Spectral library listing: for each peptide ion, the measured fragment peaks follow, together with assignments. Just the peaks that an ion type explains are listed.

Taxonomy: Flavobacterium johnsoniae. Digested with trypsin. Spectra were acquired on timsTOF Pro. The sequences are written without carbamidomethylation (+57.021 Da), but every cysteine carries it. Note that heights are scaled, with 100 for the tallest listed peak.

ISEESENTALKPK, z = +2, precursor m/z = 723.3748
244.164	7	y2
312.153	1	b3-18
330.162	3	b3
346.123	7	int. SEE
372.262	7	y3
431.214	2	a4
441.194	1	b4-18
459.211	2	b4
485.348	2	y4
485.771	1	y9-17(2+)
546.244	1	b5
556.380	7	y5
558.798	1	y10(2+)
623.322	9	y11(2+)
657.427	7	y6
657.834	3	y12-18(2+)
714.374	1	prec-18(2+)
771.469	12	y7
789.337	2	b7
900.518	3	y8
970.521	2	y9-17
987.552	6	y9
1099.570	2	y10-17
1116.589	4	y10
1245.630	2	y11
1332.665	23	y12
1445.745	100	prec
Reliability: 0.99

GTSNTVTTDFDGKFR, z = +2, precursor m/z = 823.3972
402.201	2	int. SNTV
444.175	1	b5-17
461.199	3	b5
507.301	6	y4
542.258	5	b6-18
543.246	2	b6-17
560.273	2	b6
643.311	2	b7-18
643.826	1	y11(2+)
744.357	2	y13(2+)
769.392	4	y6
884.428	1	y7
985.468	8	y8
1086.522	18	y9
1185.588	3	y10
1645.782	100	prec
Reliability: 0.99